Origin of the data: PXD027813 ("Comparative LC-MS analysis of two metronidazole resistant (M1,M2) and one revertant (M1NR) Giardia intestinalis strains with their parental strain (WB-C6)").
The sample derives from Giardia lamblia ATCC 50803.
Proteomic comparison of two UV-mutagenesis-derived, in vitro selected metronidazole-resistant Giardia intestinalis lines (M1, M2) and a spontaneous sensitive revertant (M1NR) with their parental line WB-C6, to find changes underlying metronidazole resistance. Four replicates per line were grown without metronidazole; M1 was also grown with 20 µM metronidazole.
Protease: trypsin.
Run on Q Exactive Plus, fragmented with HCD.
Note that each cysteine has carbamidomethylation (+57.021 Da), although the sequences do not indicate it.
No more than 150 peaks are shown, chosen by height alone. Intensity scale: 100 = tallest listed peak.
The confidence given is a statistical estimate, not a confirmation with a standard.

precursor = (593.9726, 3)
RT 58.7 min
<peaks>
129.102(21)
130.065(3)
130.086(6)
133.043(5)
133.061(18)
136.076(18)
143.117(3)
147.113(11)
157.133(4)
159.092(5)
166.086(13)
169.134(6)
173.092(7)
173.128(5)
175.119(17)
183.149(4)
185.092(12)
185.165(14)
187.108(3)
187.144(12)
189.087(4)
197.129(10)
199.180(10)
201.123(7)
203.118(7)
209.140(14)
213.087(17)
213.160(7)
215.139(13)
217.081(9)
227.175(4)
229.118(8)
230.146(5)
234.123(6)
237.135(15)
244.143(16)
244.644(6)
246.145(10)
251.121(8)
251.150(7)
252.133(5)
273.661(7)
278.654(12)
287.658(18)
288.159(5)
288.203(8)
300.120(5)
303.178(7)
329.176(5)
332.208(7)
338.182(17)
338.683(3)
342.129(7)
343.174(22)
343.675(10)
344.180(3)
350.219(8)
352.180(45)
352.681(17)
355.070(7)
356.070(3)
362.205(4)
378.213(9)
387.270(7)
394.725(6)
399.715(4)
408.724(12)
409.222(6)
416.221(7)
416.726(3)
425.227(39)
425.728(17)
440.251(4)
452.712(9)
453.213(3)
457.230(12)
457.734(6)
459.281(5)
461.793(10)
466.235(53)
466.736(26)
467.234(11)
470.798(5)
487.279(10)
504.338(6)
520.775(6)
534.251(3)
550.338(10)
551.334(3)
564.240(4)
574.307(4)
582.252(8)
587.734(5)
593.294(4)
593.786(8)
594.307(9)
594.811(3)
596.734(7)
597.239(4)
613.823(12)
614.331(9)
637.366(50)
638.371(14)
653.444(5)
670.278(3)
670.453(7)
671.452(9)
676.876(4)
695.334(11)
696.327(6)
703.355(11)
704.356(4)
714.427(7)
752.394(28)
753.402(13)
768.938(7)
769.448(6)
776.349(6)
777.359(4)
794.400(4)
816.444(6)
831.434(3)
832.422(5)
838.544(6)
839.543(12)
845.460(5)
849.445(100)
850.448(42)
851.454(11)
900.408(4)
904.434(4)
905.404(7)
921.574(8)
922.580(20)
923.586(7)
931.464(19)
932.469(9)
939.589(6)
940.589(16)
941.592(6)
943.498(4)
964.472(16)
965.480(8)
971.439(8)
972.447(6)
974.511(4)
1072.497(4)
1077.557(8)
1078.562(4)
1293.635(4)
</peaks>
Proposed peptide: HVLHSELDPDSYVLR, 99%
PTMs: none
Elemental formula: C79H122N22O25
Mass error: +0.5 ppm
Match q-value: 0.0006
Protein match: Uncharacterized protein (GL50803_004239, A8BVK6)
Position in protein: 12-26
Organism: Giardia intestinalis
Specificity: one end was not made by the enzyme
Peak identities: 175.119 (y1 +R), 288.203 (y2 +L), 387.270 (y3 +V), 550.338 (y4 +Y), 637.366 (y5 +S), 752.394 (y6 +D), 849.445 (y7 +P), 425.227 (y7^2), 964.472 (y8 +D), 1077.557 (y9 +L), 1293.635 (y11 +SE), 237.135 (b2 +HV), 350.219 (b3 +L), 487.279 (b4 +H), 244.143 (b4^2), 574.307 (b5 +S), 287.658 (b5^2), 703.355 (b6 +E), 352.180 (b6^2), 816.444 (b7 +L), 408.724 (b7^2), 931.464 (b8 +D), 466.235 (b8^2), 831.434 (y7-18), 832.422 (y7-17), 416.221 (y7-18^2), 332.208 (b3-18), 278.654 (b5-18^2), 343.174 (b6-18^2), 399.715 (b7-18^2), 457.230 (b8-18^2), 794.400 (b14-18^2), 209.140 (a2), 459.281 (a4), 185.092 (DP-28 internal), 185.165 (VL-28 internal), 189.087 (SE-28 internal), 201.123 (LD-28 internal), 213.087 (DP internal), 213.160 (VL internal), 217.081 (SE internal), 229.118 (LD internal), 251.150 (LH internal), 300.120 (PDS internal), 338.182 (LHS internal), 136.076 (imm. Y), 244.644 (b4^2+i), 288.159 (b5^2+i), 343.675 (b6-18^2+i), 344.180 (b6-18^2+2i), 352.681 (b6^2+i), 409.222 (b7^2+i), 416.726 (y7-18^2+i), 425.728 (y7^2+i), 457.734 (b8-18^2+i), 466.736 (b8^2+i), 467.234 (b8^2+2i), 638.371 (y5+i), 704.356 (b6+i), 753.402 (y6+i), 850.448 (y7+i), 851.454 (y7+2i), 932.469 (b8+i), 965.480 (y8+i), 1078.562 (y9+i)